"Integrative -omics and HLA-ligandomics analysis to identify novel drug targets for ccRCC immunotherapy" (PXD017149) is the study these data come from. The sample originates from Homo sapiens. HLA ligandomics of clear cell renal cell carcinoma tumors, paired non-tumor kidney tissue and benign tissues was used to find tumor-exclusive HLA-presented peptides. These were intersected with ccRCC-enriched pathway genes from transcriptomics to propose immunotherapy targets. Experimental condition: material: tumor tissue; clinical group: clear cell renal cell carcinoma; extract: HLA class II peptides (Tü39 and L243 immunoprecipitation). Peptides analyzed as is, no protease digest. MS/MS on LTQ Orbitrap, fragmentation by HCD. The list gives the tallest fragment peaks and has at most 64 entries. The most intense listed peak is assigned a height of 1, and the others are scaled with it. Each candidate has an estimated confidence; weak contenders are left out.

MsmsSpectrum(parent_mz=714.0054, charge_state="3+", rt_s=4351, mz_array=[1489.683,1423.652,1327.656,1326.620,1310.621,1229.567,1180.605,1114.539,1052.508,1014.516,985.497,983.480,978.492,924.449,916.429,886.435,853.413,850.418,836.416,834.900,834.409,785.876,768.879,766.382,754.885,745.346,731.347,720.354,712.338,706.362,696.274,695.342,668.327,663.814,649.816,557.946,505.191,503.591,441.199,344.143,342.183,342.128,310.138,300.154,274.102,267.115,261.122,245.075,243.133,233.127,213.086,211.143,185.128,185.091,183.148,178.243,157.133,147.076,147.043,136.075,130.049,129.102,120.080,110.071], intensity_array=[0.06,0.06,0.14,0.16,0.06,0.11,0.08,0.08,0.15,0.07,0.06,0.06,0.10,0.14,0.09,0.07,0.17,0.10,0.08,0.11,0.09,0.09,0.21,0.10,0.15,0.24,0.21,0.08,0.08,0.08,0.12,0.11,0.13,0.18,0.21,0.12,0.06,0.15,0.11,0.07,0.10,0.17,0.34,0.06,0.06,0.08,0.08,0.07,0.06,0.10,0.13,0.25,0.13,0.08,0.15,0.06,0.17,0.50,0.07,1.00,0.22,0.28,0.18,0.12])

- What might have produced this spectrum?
  YPDEVINFMRSHPLMYQ
Certainty: very high, 99%

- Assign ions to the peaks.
  immonium H = 110.07; immonium F = 120.08; y1-NH3 = 130.05; immonium Y = 136.08; y1 = 147.08; a2 = 233.13; b2 = 261.12; y2 = 310.14; PDE internal = 342.13; PLM internal = 342.18; DEV internal = 344.14; PDEV internal = 441.20; b4 = 505.19; PDEVIN internal = 668.33; y11^2 = 712.34; b12^2 = 745.35; y12^2 = 768.88; b14^2 = 850.42; y11 = 1423.65; b12 = 1489.68

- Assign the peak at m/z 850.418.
  What appears at m/z 850.418 is b14^2, namely the first 14 residues (YPDEVINFMRSHPL), charge 2+.

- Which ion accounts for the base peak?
  It is immonium Y at m/z 136.075: the immonium ion of tyrosine.